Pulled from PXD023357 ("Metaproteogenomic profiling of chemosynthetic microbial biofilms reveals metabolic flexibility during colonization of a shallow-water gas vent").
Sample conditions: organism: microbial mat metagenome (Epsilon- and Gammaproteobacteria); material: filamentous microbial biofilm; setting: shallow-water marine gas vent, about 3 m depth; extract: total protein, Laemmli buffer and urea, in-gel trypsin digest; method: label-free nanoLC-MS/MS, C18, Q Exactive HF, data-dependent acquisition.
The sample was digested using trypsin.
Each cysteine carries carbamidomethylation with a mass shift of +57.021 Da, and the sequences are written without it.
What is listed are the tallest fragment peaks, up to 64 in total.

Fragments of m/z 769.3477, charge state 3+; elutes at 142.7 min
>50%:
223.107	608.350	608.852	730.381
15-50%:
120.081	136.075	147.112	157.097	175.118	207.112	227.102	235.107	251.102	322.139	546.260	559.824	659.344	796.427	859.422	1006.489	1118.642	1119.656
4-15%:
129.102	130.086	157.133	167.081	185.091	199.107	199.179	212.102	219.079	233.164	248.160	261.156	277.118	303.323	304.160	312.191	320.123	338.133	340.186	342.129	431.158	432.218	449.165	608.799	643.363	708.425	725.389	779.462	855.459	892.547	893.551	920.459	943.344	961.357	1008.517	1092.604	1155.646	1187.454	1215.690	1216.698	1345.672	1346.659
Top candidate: SYSMETFDPEIFEAINQER
Confidence in the match: 99%
PTMs: none
Precursor mass error: +0.2 ppm
Share of listed intensity explained: 47%
Bond coverage: 12 of 18
Precursor neutral mass: 2305.021 Da
Identified fragments: 120.081 imm(F), 136.075 imm(Y), 175.118 y1, 199.107 internal-PE-CO, 219.079 internal-SM, 223.107 a2, 227.102 internal-PE, 251.102 b2, 277.118 internal-FE, 304.160 y2, 320.123 b3-H2O, 338.133 b3, 340.186 internal-PEI, 342.129 internal-DPE, 432.218 y3, 449.165 internal-SMET, 546.260 y4, 659.344 y5, 730.381 y6, 859.422 y7, 943.344 b8-H2O, 961.357 b8, 1006.489 y8, 1187.454 b10, 1345.672 y11